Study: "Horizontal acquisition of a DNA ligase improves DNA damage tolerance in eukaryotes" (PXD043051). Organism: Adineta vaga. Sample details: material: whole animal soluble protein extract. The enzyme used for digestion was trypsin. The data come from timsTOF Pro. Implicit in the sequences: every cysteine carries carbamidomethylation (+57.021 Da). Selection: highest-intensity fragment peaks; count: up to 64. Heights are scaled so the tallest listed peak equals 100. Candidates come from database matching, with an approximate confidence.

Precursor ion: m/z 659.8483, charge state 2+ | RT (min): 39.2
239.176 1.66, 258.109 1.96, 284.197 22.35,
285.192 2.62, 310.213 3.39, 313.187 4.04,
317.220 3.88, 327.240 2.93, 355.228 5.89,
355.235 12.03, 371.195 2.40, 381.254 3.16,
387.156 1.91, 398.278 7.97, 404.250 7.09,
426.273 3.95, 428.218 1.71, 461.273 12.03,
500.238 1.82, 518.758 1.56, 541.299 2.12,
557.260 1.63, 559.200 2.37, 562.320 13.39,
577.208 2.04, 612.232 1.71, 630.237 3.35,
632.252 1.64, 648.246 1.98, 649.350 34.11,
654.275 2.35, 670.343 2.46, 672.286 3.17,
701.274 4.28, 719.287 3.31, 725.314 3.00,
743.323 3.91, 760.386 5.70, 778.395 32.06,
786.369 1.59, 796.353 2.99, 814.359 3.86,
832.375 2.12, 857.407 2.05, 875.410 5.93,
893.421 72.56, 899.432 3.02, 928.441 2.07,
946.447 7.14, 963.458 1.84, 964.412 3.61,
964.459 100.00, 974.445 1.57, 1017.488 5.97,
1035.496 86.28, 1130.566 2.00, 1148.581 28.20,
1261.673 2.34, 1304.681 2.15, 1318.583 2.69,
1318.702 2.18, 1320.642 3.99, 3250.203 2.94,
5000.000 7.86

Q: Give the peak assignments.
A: y3 317.220 | y4 404.250 | y5 461.273 | y6 562.320 | y7 649.350 | y8 778.395 | y9 893.421 | y10 964.459 | y11 1035.496 | y12 1148.581 | y13 1261.673 | b3 284.197 | b4 355.235 | b5 426.273 | b6 541.299 | b7 670.343 | y8-H2O 760.386 | y9-H2O 875.410 | y10-H2O 946.447 | y11-H2O 1017.488 | y12-H2O 1130.566 | a4 327.240 | a5 398.278 | internal-AAD 258.109 | internal-LAAD 371.195

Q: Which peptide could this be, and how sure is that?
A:
  GLLAADESTGSIGK, probability 99%

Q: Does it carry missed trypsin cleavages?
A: There are none.

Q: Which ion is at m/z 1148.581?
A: The ion y12 gives the peak at m/z 1148.581; it corresponds to the last 12 residues (LAADESTGSIGK), charge 1+.